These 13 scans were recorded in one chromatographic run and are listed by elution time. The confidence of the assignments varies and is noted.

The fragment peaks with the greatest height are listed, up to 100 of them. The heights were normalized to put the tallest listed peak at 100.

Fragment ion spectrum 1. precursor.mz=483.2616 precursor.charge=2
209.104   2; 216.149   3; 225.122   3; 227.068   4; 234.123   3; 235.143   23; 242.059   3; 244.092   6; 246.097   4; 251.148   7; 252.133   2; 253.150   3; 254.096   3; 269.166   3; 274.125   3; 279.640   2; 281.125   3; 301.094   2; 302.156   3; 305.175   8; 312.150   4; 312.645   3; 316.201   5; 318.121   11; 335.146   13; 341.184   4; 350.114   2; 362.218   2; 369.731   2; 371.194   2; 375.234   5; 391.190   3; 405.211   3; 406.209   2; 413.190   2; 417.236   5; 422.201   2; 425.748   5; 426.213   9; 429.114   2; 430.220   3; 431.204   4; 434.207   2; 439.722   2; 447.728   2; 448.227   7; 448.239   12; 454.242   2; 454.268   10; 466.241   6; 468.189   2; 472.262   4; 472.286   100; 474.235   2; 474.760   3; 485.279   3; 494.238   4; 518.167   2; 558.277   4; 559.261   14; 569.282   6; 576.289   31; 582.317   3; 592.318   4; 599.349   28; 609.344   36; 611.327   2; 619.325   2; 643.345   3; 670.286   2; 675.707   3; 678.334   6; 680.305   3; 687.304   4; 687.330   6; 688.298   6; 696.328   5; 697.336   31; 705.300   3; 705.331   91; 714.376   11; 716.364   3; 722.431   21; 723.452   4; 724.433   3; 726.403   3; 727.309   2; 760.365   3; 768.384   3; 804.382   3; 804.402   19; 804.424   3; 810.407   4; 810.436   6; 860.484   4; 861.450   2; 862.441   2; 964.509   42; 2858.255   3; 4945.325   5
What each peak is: 375.234 -> y3 +SLR; 472.286 -> y4 +P; 609.344 -> y5 +H; 305.175 -> y5++; 722.431 -> y6 +L; 425.748 -> y7++ +Q; 244.092 -> b2 +DQ; 494.238 -> b4 +LH; 454.268 -> y4-H2O; 592.318 -> y5-NH3; 417.236 -> y7-NH3++; 227.068 -> b2-NH3; 466.241 -> a4
Candidate: DQLHPSLR (near certain)
Chemical formula: C41H68N14O13; Organism: Caulobacter vibrioides

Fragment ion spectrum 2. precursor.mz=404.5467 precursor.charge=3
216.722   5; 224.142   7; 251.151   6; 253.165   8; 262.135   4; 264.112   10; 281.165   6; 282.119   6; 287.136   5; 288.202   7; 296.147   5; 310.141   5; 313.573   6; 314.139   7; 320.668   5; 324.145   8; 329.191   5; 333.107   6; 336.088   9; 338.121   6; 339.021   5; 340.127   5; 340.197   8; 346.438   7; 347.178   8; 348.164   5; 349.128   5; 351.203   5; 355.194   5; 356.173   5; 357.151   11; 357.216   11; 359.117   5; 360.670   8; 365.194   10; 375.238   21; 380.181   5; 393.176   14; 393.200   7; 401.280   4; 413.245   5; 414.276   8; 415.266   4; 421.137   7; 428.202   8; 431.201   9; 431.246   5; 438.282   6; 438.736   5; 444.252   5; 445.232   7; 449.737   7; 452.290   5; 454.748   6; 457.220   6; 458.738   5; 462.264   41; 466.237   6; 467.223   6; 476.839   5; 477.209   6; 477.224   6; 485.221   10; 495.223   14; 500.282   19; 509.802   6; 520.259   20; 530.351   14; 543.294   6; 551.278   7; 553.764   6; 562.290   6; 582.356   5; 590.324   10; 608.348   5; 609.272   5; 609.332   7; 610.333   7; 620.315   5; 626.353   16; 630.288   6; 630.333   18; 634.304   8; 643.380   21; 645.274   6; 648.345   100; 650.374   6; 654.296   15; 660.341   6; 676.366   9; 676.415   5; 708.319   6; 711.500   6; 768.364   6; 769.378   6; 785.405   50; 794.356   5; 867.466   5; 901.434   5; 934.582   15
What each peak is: 375.238 -> y3 +TVR; 462.264 -> y4 +S; 648.345 -> y5 +W; 785.405 -> y6 +H; 393.200 -> y6++; 444.252 -> y4-H2O; 630.333 -> y5-H2O; 768.364 -> y6-NH3; 562.290 -> y9-NH3++; 365.194 -> int(NIH)
Candidate: AQNIHWSTVR (very likely)
Chemical formula: C53H82N18O15; Organism: Caulobacter vibrioides

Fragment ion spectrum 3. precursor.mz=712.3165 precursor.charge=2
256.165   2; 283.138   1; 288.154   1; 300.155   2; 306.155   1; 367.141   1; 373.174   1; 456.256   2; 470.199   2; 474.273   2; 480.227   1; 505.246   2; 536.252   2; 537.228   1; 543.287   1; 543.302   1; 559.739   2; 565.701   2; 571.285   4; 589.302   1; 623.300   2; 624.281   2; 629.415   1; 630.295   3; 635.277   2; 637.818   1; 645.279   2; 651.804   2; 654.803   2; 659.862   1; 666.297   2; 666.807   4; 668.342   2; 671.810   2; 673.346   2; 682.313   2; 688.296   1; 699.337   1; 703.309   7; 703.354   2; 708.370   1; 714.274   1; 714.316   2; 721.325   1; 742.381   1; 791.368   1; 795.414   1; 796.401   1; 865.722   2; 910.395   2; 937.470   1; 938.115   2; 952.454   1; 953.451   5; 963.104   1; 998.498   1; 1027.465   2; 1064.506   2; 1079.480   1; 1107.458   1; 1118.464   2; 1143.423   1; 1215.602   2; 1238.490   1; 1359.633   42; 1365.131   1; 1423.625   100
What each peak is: 306.155 -> y2 +MR; 635.277 -> y5 +AEE; 654.803 -> y11++; 300.155 -> b3 +DAL; 456.256 -> b4 +R; 571.285 -> b5 +D; 1118.464 -> b10; 559.739 -> b10++; 1107.458 -> y9-NH3; 543.287 -> a5; 703.309 -> precursor-H2O++; 1423.625 -> precursor
Candidate: DALRDAM[+15.9949]AEEMR (very likely)
Chemical formula: C55H94N18O22S2; Organism: Caulobacter vibrioides

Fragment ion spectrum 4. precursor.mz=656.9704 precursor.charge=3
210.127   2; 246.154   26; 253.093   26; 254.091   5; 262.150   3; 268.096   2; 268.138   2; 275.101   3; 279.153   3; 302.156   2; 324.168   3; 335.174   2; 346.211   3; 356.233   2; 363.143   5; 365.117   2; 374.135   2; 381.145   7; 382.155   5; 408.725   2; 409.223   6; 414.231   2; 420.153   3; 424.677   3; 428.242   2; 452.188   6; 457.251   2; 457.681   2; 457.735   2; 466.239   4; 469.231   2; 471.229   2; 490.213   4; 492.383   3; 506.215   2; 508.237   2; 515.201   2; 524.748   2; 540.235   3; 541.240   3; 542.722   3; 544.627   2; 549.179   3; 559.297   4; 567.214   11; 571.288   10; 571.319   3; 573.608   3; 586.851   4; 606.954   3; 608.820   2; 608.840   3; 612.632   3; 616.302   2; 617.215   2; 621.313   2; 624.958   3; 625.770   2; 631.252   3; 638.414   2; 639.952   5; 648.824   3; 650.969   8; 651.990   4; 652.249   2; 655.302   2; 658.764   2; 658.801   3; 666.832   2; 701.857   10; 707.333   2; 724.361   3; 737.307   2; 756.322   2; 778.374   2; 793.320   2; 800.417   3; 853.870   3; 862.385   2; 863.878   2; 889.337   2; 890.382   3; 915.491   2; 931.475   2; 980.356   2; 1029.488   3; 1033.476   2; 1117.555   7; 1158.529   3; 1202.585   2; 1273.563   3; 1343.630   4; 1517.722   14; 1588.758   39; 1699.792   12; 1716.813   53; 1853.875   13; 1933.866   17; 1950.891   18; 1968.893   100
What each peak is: 246.154 -> y2 +AR; 408.725 -> y7++; 931.475 -> y8 +D; 466.239 -> y8++; 701.857 -> y13++; 1517.722 -> y14 +D; 1588.758 -> y15 +A; 1716.813 -> y16 +Q; 1853.875 -> y17 +H; 253.093 -> b2 +DH; 381.145 -> b3 +Q; 452.188 -> b4 +A; 567.214 -> b5 +D; 862.385 -> b16++; 571.288 -> y10-H2O++; 1699.792 -> y16-NH3; 363.143 -> b3-H2O; 275.101 -> b5-H2O++; 793.320 -> b8-NH3; 853.870 -> b16-NH3++; 650.969 -> precursor-H2O+++; 1968.893 -> precursor
Candidate: DHQADATALDDLGREDAR (very likely)
Chemical formula: C78H125N27O33; Organism: Caulobacter vibrioides

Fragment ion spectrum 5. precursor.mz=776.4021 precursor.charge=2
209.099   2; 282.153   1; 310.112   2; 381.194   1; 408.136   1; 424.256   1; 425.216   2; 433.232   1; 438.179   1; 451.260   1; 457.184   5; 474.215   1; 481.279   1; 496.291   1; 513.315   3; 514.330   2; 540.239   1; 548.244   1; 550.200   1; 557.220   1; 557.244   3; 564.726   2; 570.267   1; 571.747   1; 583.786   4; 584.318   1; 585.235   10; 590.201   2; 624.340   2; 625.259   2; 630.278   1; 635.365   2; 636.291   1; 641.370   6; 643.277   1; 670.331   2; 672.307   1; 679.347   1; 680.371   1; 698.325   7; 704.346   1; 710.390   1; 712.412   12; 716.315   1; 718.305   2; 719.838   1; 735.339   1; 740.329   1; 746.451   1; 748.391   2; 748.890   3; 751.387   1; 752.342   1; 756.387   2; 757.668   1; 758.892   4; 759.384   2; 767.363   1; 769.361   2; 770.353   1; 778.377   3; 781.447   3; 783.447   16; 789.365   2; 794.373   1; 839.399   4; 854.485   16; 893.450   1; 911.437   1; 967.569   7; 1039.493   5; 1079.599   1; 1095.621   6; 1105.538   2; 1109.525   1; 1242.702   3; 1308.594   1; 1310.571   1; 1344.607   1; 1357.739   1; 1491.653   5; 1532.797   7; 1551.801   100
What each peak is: 513.315 -> y5; 641.370 -> y6 +Q; 712.412 -> y7 +A; 783.447 -> y8 +A; 854.485 -> y9 +A; 967.569 -> y10 +I; 1095.621 -> y11 +Q; 1242.702 -> y12 +F; 1357.739 -> y13 +D; 310.112 -> b3 +GHD; 457.184 -> b4 +F; 585.235 -> b5 +Q; 698.325 -> b6 +I; 769.361 -> b7 +A; 911.437 -> b9 +AA; 1039.493 -> b10 +Q; 496.291 -> y5-NH3; 624.340 -> y6-NH3; 752.342 -> b7-NH3; 557.244 -> a5; 670.331 -> a6; 1551.801 -> precursor
Candidate: GHDFQIAAAQPAVAR (near certain)
Chemical formula: C68H106N22O20; Organism: Caulobacter vibrioides

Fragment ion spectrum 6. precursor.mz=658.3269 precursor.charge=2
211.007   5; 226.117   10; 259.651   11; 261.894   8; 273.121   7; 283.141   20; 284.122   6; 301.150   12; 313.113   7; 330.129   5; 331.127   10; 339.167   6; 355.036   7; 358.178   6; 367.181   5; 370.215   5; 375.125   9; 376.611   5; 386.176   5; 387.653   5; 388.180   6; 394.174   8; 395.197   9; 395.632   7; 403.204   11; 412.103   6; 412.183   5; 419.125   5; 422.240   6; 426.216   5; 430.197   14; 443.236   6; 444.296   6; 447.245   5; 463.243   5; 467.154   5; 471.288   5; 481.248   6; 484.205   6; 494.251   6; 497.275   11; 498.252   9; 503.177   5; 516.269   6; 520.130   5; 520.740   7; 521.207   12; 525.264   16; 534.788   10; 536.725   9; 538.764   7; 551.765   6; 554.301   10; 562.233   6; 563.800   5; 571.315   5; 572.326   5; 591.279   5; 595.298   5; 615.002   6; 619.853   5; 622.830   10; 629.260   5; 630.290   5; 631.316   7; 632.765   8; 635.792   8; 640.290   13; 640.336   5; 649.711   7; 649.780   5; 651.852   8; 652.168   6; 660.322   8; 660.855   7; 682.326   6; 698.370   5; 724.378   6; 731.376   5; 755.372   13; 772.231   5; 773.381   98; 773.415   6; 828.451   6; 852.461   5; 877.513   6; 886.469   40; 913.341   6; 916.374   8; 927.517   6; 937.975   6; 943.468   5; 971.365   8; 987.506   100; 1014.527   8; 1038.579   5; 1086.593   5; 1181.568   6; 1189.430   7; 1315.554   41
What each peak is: 571.315 -> y5; 773.381 -> y7 +DS; 886.469 -> y8 +I; 987.506 -> y9 +T; 494.251 -> y9++; 1086.593 -> y10 +V; 430.197 -> b5; 273.121 -> y2-NH3; 554.301 -> y5-NH3; 640.336 -> y6-H2O; 755.372 -> y7-H2O; 534.788 -> y10-H2O++; 563.800 -> y11-NH3++; 412.183 -> b5-H2O; 525.264 -> b6-H2O; 640.290 -> b7-H2O
Candidate: GDGVTIDSPAIDR (very likely)
Chemical formula: C54H90N16O22; Organism: Caulobacter vibrioides

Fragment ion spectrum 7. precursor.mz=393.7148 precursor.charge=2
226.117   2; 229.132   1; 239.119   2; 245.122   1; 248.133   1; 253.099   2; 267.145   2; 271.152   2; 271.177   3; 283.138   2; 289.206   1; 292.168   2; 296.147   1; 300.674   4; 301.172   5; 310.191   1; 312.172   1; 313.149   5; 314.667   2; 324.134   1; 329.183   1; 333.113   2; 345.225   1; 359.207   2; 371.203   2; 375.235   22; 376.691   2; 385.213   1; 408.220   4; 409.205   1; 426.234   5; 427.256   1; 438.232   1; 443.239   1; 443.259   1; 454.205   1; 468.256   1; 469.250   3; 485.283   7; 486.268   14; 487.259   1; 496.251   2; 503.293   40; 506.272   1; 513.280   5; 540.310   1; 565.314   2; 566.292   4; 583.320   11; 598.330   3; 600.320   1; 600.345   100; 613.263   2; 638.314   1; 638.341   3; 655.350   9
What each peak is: 503.293 -> y5; 600.345 -> y6 +P; 300.674 -> y6++; 468.256 -> b4; 245.122 -> y2-NH3; 485.283 -> y5-H2O; 486.268 -> y5-NH3; 583.320 -> y6-NH3; 292.168 -> y6-NH3++; 329.183 -> int(ALGS); 426.234 -> int(PALGS)
Candidate: WPALGSR (likely)

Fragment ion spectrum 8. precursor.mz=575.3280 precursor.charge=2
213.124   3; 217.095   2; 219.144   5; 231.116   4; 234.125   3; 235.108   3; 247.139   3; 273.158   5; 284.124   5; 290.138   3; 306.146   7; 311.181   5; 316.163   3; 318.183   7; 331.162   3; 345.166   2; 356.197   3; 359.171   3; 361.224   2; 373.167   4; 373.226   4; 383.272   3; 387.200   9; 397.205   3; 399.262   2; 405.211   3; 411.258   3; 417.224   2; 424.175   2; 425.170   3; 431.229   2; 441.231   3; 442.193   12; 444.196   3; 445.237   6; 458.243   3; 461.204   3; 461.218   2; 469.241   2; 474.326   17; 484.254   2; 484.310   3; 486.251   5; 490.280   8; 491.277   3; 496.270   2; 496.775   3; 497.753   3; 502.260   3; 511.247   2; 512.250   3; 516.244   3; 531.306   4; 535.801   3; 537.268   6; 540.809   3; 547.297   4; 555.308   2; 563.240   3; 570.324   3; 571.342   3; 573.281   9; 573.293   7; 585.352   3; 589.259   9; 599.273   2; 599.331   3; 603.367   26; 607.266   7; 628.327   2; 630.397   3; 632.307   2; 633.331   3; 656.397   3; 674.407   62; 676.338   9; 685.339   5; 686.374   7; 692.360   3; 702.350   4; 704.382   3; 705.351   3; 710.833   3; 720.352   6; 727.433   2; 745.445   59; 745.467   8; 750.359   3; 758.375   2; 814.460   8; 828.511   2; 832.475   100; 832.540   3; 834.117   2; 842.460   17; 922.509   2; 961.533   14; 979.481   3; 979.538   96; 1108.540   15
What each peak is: 745.445 -> y7; 373.226 -> y7++; 832.475 -> y8 +S; 979.538 -> y9 +F; 490.280 -> y9++; 318.183 -> b3 +AVF; 405.211 -> b4 +S; 502.260 -> b5 +P; 573.293 -> b6 +A; 814.460 -> y8-H2O; 961.533 -> y9-H2O; 387.200 -> b4-H2O; 484.254 -> b5-H2O; 702.350 -> b7-H2O; 235.108 -> int(FS); 431.229 -> int(VFSP)
Candidate: AVFSPAFIAAR (very likely)
Chemical formula: C55H84N14O13; Organism: Caulobacter vibrioides

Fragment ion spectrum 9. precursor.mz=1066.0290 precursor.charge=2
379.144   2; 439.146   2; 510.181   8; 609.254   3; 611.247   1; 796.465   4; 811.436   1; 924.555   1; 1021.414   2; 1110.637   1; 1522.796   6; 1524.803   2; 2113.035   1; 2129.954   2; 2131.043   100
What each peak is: 796.465 -> y7; 924.555 -> y8 +K; 1110.637 -> y9 +W; 1522.796 -> y13; 811.436 -> y14++ +V; 439.146 -> b3 +MC[+57.0215]F; 510.181 -> b4 +A; 609.254 -> b5 +V; 1021.414 -> b9; 2131.043 -> precursor; 379.144 -> int(C[+57.0215]FA)
Candidate: MC[+57.0215]FAVPAEDWKPNPVLTR (very likely)
Chemical formula: C96H147N25O26S2; Organism: Caulobacter vibrioides

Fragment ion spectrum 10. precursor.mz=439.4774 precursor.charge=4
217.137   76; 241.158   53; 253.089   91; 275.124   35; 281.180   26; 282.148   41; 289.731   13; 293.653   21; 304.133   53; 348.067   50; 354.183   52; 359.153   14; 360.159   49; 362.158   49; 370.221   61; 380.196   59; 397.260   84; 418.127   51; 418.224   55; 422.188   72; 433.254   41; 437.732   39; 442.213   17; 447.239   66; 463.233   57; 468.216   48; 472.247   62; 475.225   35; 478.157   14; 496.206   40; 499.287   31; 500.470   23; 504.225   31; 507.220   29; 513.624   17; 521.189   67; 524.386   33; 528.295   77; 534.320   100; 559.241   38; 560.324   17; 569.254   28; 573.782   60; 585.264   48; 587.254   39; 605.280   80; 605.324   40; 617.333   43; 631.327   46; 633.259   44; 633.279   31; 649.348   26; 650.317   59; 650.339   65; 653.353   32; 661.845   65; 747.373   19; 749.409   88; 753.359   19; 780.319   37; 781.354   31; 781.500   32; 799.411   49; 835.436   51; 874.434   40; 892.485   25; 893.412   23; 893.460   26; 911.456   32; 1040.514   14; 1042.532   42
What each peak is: 397.260 -> y3 +HLK; 534.320 -> y4 +H; 649.348 -> y5 +D; 835.436 -> y7 +SV; 418.224 -> y7++; 605.324 -> y11++; 304.133 -> b3 +ATM; 631.327 -> y5-H2O; 437.732 -> y8-H2O++; 585.264 -> b6-H2O
Candidate: ATMIEGLFGSVDHHLK (very likely)
Chemical formula: C78H123N21O23S; Organism: Caulobacter vibrioides

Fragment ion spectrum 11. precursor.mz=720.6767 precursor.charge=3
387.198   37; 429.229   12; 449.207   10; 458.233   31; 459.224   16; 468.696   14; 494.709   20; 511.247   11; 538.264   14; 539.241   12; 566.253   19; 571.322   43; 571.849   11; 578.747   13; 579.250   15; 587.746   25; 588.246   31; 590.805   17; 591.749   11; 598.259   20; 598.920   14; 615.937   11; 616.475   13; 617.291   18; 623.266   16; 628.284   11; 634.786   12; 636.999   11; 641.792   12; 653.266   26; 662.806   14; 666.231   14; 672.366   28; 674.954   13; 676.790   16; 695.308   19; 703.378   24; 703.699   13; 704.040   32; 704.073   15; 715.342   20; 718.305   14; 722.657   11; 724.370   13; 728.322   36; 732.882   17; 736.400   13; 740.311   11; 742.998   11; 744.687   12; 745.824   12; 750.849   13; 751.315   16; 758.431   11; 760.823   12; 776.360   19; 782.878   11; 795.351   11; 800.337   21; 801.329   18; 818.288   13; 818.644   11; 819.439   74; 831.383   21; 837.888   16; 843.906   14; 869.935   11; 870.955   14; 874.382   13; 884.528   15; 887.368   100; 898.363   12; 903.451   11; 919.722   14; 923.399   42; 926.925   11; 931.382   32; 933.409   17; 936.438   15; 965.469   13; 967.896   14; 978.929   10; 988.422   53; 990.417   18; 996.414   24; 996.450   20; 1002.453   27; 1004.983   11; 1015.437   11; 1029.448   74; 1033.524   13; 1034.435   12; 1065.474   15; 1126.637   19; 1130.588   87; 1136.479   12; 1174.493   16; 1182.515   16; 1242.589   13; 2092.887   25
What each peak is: 387.198 -> y3 +PDR; 458.233 -> y4 +A; 571.322 -> y5 +I; 672.366 -> y6 +T; 819.439 -> y7 +F; 1033.524 -> y9 +DV; 1130.588 -> y10 +P; 566.253 -> b5; 931.382 -> b8 +SYD; 795.351 -> b14++; 926.925 -> b17-H2O++; 538.264 -> a5
Candidate: LDEHASYDVPDVFTIAPDR (near certain)
Chemical formula: C96H142N24O33; Organism: Caulobacter vibrioides

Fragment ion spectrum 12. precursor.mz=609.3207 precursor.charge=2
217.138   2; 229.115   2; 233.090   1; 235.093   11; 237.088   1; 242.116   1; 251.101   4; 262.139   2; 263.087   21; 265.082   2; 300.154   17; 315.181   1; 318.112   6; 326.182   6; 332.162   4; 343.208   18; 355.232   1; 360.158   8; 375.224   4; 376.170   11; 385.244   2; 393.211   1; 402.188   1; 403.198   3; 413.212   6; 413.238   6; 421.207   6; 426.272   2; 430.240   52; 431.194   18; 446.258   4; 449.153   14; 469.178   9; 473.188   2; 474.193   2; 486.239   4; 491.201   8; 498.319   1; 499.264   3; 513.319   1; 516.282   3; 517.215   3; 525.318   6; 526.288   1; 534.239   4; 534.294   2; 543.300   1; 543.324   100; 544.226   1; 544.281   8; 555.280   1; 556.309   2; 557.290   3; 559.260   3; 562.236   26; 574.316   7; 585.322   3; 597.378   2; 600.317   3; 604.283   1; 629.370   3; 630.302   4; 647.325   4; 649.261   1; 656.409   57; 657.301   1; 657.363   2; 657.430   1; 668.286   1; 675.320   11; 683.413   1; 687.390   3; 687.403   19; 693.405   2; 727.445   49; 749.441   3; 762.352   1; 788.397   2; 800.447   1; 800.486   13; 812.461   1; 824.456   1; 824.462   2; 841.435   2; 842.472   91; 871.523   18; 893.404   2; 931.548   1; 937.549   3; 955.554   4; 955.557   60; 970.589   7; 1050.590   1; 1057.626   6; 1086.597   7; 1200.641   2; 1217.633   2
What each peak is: 343.208 -> y3 +PAR; 430.240 -> y4 +S; 543.324 -> y5 +L; 656.409 -> y6 +I; 727.445 -> y7 +A; 842.472 -> y8 +D; 955.557 -> y9 +I; 1086.597 -> y10 +M; 263.087 -> b2 +MM; 376.170 -> b3 +I; 491.201 -> b4 +D; 562.236 -> b5 +A; 675.320 -> b6 +I; 788.397 -> b7 +L; 326.182 -> y3-NH3; 413.212 -> y4-NH3; 525.318 -> y5-H2O; 824.462 -> y8-H2O; 937.549 -> y9-H2O; 473.188 -> b4-H2O; 544.226 -> b5-H2O; 235.093 -> a2; 534.239 -> a5; 647.325 -> a6; 600.317 -> precursor-H2O++; 1217.633 -> precursor; 300.154 -> int(IDA); 360.158 -> int(MID); 385.244 -> int(AILS); 413.238 -> int(IDAI); 431.194 -> int(MIDA)
Candidate: MMIDAILSPAR (near certain)
Chemical formula: C52H92N14O15S2; Organism: Caulobacter vibrioides

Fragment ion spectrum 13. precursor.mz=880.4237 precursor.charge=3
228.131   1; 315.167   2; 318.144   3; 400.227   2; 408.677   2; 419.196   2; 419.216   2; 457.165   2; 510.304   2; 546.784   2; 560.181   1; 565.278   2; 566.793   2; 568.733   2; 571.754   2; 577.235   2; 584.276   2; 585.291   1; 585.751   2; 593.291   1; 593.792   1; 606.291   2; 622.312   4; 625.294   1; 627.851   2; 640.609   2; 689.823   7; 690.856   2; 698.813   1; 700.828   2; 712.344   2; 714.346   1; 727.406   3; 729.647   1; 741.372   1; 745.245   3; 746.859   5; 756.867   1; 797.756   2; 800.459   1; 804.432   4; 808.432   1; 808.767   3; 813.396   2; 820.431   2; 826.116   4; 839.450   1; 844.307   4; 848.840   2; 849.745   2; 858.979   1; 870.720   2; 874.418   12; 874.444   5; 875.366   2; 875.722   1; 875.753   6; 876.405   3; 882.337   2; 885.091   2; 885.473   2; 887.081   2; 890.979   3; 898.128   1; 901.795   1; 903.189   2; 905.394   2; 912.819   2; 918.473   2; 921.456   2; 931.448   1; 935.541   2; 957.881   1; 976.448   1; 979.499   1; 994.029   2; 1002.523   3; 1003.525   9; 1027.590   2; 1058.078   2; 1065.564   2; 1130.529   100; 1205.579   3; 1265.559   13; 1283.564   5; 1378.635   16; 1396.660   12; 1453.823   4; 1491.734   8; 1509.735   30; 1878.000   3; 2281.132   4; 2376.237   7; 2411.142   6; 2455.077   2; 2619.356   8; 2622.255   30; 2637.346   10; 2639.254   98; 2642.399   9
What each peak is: 565.278 -> y5; 712.344 -> y6 +F; 813.396 -> y7 +T; 976.448 -> y8 +Y; 1130.529 -> y10 +PG; 622.312 -> y11++ +I; 839.450 -> y15++; 1878.000 -> y17 +VT; 1003.525 -> y18++ +Q; 2281.132 -> y20 +DC[+57.0215]; 1205.579 -> y21++ +E; 585.751 -> b10++; 1283.564 -> b11 +L; 1396.660 -> b12 +L; 1509.735 -> b13 +I; 457.165 -> b4-NH3; 745.245 -> b6-NH3; 844.307 -> b7-NH3; 577.235 -> b10-NH3++; 1265.559 -> b11-H2O; 1378.635 -> b12-H2O; 689.823 -> b12-H2O++; 1491.734 -> b13-H2O; 746.859 -> b13-NH3++; 874.418 -> precursor-H2O+++; 2639.254 -> precursor; 318.144 -> int(PGY); 419.196 -> int(PGYT)
Candidate: QTEDC[+57.0215]QVTAHLLIPGYTFTGMTR (near certain)
Chemical formula: C114H179N31O37S2; Organism: Caulobacter vibrioides

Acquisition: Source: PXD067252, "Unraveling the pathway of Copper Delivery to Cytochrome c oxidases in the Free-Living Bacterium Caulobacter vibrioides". The biological material was derived from Caulobacter vibrioides NA1000. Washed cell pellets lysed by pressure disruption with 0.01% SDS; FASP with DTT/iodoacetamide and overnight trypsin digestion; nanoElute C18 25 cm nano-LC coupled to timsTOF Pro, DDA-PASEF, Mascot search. Experimental condition: strain: NA1000; material: whole cells. The digesting enzyme was trypsin. The spectra were recorded on timsTOF Pro.